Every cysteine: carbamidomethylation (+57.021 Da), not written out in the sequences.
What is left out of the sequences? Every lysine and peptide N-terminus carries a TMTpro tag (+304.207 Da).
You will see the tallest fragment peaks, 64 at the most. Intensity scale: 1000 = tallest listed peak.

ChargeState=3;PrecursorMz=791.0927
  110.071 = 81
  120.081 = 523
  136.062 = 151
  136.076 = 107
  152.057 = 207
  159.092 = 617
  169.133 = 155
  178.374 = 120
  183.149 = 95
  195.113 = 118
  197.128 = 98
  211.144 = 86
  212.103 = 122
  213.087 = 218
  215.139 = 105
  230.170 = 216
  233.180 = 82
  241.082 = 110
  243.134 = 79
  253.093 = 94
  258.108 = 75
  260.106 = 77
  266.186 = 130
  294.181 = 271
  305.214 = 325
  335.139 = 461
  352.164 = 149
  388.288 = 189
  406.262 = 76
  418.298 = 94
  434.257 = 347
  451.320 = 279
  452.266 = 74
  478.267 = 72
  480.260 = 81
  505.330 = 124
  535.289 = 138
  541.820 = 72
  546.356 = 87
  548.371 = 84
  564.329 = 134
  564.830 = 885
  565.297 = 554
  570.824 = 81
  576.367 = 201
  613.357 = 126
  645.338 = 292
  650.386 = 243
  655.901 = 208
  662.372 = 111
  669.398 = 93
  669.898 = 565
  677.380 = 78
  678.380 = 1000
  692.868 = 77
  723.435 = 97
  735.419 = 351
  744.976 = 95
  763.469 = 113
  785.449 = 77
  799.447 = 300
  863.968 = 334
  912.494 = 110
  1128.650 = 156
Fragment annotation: y2 +WF (352.16), y5 +PPV (645.34), b1 +E (434.26), b4 +FKD (1128.65), b4^2 (564.83), b5^2 +P (613.36), b6^2 +L (669.90), b7^2 +M (735.42), b8^2 +Q (799.45), b9^2 +E (863.97), b10^2 +P (912.49), a1 (406.26), internal PPV (294.18), internal PPVW (480.26), imm. F (120.08), imm. W (159.09), tag ion (305.21)
Proposed peptides:
#1 EFKDPLMQEPPVWF [near certain]
Modified residues: only the fixed ones
Formula: C101[13C]14H169N19[15N]4O28S
Matched intensity: 43%
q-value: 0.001
Taxon: Mus musculus
Neutral mass: 2370.256 Da
Termini: one end was not made by the enzyme
Stretches of unproven order: F2-D4, P11-V12, W13-F14

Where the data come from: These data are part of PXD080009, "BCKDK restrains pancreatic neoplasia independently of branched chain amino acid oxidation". The sample originates from Mus musculus. Sample details: material: pancreas tissue; extract: phosphopeptide enrichment (Fe-NTA). The peptides come from proteins digested with trypsin. Acquired on Orbitrap Fusion Lumos with HCD.